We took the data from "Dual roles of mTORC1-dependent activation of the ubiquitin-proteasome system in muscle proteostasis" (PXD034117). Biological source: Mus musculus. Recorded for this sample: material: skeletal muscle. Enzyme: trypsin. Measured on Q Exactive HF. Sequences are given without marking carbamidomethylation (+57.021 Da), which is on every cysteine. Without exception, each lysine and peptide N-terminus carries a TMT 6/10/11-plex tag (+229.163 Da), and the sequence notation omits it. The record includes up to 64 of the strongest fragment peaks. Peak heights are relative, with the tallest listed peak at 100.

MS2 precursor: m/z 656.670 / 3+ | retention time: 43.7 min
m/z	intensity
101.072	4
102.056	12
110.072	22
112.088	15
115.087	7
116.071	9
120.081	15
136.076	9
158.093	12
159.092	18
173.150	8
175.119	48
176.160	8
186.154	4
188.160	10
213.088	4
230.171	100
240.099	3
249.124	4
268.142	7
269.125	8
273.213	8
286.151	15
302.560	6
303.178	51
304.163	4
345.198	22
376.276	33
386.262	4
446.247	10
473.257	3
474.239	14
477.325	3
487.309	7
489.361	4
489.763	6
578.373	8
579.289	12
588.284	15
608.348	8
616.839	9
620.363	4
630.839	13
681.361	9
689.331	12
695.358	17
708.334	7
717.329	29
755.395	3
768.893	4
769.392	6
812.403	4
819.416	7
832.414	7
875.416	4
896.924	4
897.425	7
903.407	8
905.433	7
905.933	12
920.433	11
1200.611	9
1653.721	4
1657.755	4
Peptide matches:
#1 DENEWKEFEQR, 99%
Mods: only the fixed ones | Formula: C81[13C]8H132N20[15N]2O28 | Calculated mass: 1966.9790 Da | Bond coverage: 10 of 10 | Protein's organism: Mus musculus | Precursor neutral mass: 1966.988 Da
What each peak is:
101.072: imm. Q
102.056: imm. E
112.088: imm. R-NH3
120.081: imm. F
158.093: y1-NH3
159.092: imm. W
175.119: y1
230.171: whole tag
286.151: y2-NH3
303.178: y2
345.198: b1
446.247: a2
474.239: b2
487.309: int KE
579.289: y4
588.284: b3
630.839: b6^2
689.331: a4
695.358: b7^2
708.334: y5
717.329: b4
768.893: b8^2
769.392: b8^2 isotope
812.403: y10^2
875.416: a5
903.407: b5